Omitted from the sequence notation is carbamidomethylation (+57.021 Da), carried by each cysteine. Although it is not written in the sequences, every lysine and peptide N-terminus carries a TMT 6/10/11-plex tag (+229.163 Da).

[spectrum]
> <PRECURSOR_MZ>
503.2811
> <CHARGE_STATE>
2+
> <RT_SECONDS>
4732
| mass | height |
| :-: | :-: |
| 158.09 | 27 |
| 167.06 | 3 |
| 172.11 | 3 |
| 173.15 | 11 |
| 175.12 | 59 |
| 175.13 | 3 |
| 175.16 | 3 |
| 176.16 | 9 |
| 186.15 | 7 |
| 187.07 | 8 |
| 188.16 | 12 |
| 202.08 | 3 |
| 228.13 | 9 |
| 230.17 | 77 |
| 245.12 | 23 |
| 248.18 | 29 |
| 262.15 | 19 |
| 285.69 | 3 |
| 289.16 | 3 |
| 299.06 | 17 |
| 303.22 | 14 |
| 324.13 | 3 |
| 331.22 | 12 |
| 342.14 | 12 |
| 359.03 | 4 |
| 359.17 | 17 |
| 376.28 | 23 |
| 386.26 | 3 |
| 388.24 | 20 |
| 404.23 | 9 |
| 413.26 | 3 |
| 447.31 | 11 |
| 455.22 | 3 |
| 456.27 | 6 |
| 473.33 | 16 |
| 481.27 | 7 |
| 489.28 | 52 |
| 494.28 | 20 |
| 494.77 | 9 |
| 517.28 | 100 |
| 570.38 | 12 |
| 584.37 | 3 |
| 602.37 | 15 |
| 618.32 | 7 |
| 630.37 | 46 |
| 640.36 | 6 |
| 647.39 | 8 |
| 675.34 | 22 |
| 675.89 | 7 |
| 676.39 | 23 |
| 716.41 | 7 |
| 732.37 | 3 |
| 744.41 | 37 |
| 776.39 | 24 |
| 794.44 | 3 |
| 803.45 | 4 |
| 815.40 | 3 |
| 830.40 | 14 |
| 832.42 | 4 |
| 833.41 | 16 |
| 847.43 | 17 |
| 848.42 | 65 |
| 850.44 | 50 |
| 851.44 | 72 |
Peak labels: [(175.12, "y1+ +R"), (262.15, "y2+ +S"), (489.28, "y4+ +LN"), (618.32, "y5+ +E"), (675.34, "y6+ +G"), (331.22, "b1+ +T"), (388.24, "b2+ +G"), (517.28, "b3+ +E"), (630.37, "b4+ +L"), (744.41, "b5+ +N"), (158.09, "y1-NH3+"), (245.12, "y2-NH3+"), (359.17, "y3-NH3+"), (303.22, "a1+"), (602.37, "a4+"), (716.41, "a5+"), (494.28, "prec-H2O++"), (494.77, "prec-NH3++"), (187.07, "int. GE"), (202.08, "int. NS"), (228.13, "int. LN"), (230.17, "whole tag")]
Assignment: TGELNSR, 99%
Explained intensity: 53%
Bonds covered: 6 of 6
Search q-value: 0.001
From protein: Antigen peptide transporter 2 (TAP2, Q03519)
Location: 246-252
Precursor neutral mass: 1004.548 Da
Residues the ladder does not order: none

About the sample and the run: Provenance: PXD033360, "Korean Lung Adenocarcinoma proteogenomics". Sample organism: Homo sapiens. Sample conditions: material: lung tissue; clinical group: never-smoker lung adenocarcinoma without EGFR or ALK alteration; extract: tryptic peptides, high-pH reversed-phase fraction, global proteome; fraction: 22. Protease used: trypsin. The instrument was Q Exactive, and the fragmentation method was HCD.